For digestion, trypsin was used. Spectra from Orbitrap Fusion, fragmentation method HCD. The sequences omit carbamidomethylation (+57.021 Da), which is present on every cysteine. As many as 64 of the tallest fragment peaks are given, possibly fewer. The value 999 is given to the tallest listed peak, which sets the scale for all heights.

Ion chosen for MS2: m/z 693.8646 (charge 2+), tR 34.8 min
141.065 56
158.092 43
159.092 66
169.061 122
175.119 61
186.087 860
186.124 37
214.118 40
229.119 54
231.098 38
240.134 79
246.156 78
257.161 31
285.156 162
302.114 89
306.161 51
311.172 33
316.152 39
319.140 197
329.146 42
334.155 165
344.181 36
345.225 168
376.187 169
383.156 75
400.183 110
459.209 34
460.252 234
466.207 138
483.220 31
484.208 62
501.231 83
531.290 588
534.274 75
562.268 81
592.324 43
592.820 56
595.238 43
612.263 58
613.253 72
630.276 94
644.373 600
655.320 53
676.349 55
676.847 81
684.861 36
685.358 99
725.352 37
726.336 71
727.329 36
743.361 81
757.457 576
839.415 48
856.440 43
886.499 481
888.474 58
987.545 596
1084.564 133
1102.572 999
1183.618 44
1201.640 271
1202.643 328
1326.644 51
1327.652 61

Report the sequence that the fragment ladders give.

Converting the precursor at m/z 693.8646 (2+) to neutral mass gives 1385.715 Da.

The y ladder begins at 19.018 (water plus a proton) and is read from the C-terminus:
y1 175.119: +156.101 = R
y2 246.156: +71.037 = A
y3 345.225: +99.069 = V
y4 460.252: +115.027 = D
y5 531.290: +71.038 = A
y6 644.373: +113.083 = L/I
y7 757.457: +113.084 = L/I
y8 886.499: +129.042 = E
y9 987.545: +101.046 = T
y10 1102.572: +115.027 = D
y11 1201.640: +99.068 = V
Subtracting the last y ion from MH+: 185.08 = a gap that may be A + N, or G + Q (this step gives no order)

b series, read from the N-terminus, beginning at a proton (1.007):
b2 186.087: +185.080 = a gap that may be A + N, or G + Q (this step gives no order)
b3 285.156: +99.069 = V
b4 400.183: +115.027 = D
b5 501.231: +101.048 = T
b6 630.276: +129.045 = E
b7 743.361: +113.085 = L/I
b8 856.440: +113.079 = L/I

Putting the steps together: [185.080 Da]VDTELLADVAR. This is not a full sequence. Each L may be isoleucine.

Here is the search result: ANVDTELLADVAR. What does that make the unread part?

Gap 185.080 -> AN (185.080)
Its calculated mass is 1385.715 Da, and the precursor gives 1385.715.

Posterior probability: 99%
Fragment assignments: [(158.092, "a(2)"), (169.061, "b(2)-NH3"), (175.119, "y(1)"), (186.087, "b(2)"), (186.124, "int NV-CO"), (214.118, "int NV"), (231.098, "int TE"), (246.156, "y(2)"), (257.161, "a(3)"), (285.156, "b(3)"), (316.152, "int VDT"), (329.146, "int NVD"), (344.181, "int TEL"), (345.225, "y(3)"), (383.156, "b(4)-NH3"), (400.183, "b(4)"), (459.209, "int DTEL"), (460.252, "y(4)"), (483.220, "b(5)-H2O"), (484.208, "b(5)-NH3"), (501.231, "b(5)"), (531.290, "y(5)"), (592.324, "y(11)-H2O(2+)"), (592.820, "y(11)-H2O(2+) 13C"), (612.263, "b(6)-H2O"), (613.253, "b(6)-NH3"), (630.276, "b(6)"), (644.373, "y(6)"), (684.861, "prec-H2O(2+)"), (685.358, "prec-NH3(2+)"), (725.352, "b(7)-H2O"), (726.336, "b(7)-NH3"), (743.361, "b(7)"), (757.457, "y(7)"), (839.415, "b(8)-NH3"), (856.440, "b(8)"), (886.499, "y(8)"), (987.545, "y(9)"), (1084.564, "y(10)-H2O"), (1102.572, "y(10)"), (1201.640, "y(11)"), (1202.643, "y(11) 13C")]